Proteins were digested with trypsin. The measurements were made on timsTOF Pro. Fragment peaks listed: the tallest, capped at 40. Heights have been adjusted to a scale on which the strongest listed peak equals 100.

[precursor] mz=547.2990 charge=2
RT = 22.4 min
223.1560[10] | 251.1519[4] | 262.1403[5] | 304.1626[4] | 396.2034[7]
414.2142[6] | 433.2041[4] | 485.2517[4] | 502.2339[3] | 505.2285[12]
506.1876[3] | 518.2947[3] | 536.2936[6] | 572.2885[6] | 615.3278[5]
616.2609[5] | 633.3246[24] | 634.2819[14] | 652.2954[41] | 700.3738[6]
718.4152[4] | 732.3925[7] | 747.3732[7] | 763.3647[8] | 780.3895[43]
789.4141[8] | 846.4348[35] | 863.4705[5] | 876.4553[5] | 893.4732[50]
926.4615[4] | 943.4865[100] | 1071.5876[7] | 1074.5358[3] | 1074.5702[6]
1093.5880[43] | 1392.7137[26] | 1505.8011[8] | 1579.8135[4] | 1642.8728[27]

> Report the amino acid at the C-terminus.
Lysine, K.

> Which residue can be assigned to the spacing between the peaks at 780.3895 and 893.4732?
Here the gap is 113.0837, a match for leucine or isoleucine (L/I) with its residue mass of 113.0841.

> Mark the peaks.
262.14 = y2, 505.23 = y4, 652.30 = y5, 780.39 = y6, 893.47 = y7, 718.42 = b6, 634.28 = y5-18, 763.36 = y6-17, 876.46 = y7-17, 1093.59 = parent, 506.19 = int FEND, 518.29 = int IKFE

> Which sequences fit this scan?
1. SIIKFENDK, 0.99
Another precursor seems to contribute: HIYASKPGGVSLEER/3 at m/z 548.29, with 251.15 = b2, 304.16 = y2, 414.21 = b3, 433.20 = y3, 485.25 = b4, 633.32 = y5, 732.39 = y6, 789.41 = y7, 846.43 = y8, 943.49 = y9, 1071.59 = y10, 1392.71 = y13, 1505.80 = y14